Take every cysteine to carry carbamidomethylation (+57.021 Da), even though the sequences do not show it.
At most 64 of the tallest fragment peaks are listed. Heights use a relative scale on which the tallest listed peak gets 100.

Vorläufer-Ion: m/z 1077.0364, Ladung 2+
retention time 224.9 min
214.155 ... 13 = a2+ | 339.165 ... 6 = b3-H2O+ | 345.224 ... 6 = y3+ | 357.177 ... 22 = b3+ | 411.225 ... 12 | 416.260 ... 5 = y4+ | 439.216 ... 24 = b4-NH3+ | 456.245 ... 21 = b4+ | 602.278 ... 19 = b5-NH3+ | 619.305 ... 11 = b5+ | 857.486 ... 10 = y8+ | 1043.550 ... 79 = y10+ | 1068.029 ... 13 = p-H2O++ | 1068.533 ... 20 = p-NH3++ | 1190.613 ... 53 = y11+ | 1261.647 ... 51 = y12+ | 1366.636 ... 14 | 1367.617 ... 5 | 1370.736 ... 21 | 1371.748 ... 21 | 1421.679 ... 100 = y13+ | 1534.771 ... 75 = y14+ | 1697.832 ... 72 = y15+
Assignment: QIDVYLCAFGEQAELAGLR
Probability: 99%
Lower-ranked matches: none close
Modified residues: only the fixed ones; Monoisotopic mass: 2152.0623 Da; Mass error: -1.9 ppm; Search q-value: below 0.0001; Protein's organism: Pseudomonas putida

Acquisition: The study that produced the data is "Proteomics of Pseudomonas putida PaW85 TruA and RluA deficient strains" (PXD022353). The sample was obtained from Pseudomonas putida KT2440. Sample conditions: strain: PaW85 (KT2440 isogenic); material: whole cells; genotype: rluA deletion; medium: M9 glucose + casamino acids; time: mid-log phase. Digest: trypsin. MS/MS acquired on LTQ Orbitrap XL.